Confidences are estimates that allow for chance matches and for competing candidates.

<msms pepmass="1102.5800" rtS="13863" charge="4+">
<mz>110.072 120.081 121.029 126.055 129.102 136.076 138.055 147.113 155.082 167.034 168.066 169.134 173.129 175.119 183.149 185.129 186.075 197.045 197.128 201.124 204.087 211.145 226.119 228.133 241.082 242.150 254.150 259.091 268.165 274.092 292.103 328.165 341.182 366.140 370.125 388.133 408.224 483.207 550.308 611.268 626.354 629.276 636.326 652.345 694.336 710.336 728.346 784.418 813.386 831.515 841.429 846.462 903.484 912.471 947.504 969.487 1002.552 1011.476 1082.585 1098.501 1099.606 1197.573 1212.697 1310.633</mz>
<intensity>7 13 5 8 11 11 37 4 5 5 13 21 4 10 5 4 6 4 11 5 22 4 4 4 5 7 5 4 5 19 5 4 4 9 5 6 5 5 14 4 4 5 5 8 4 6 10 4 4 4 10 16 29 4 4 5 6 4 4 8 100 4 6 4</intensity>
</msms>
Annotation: imm. H (110.07); imm. F (120.08); int GP (155.08); int PV-CO (169.13); int SI-CO (173.13); y1 (175.12); int IP-CO (183.15); int PV (197.13); int SI (201.12); int IP (211.15); int QP (226.12); int QV (228.13); b2-H2O (241.08); int LQ (242.15); int PVG (254.15); b2 (259.09); int GPI (268.17); int PDK (341.18); b3-H2O (370.13); b3 (388.13); b4-H2O (483.21); y9(2+) (550.31); b5-H2O (611.27); b5 (629.28); y4 (636.33); b6-H2O (710.34); b6 (728.35); b7 (841.43); y6 (846.46); y7 (903.48); b8 (969.49); y8 (1002.55); y9-NH3 (1082.59); y9 (1099.61); y10 (1212.70)
Match: EEELQVIQPDKSISVAAGESATLHC[Carbamidomethyl]TVTSLIPVGPIQWFR isolated at M+1
Probability correct: 90%
Other candidates: none in contention
Modified residues: carbamidomethylation on C25 | Calculated mass: 4405.2628 Da | Explained intensity: 61% | Cleavages seen: 13 of 39 | Measured neutral mass: 4406.291 Da (M+1 peak) | Stretches of unproven order: L4-Q5, P9-L30, P35-I36, Q37-F39

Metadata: This sample is of Homo sapiens origin. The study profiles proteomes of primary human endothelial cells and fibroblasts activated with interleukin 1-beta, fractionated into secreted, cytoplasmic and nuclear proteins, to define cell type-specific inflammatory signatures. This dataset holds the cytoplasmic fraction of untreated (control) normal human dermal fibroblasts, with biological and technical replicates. The sample: material: primary fibroblasts; treatment: untreated control; extract: cytoplasmic fraction; method: LC-MS/MS data-dependent, Q Exactive, label-free. The fragmentation method was HCD.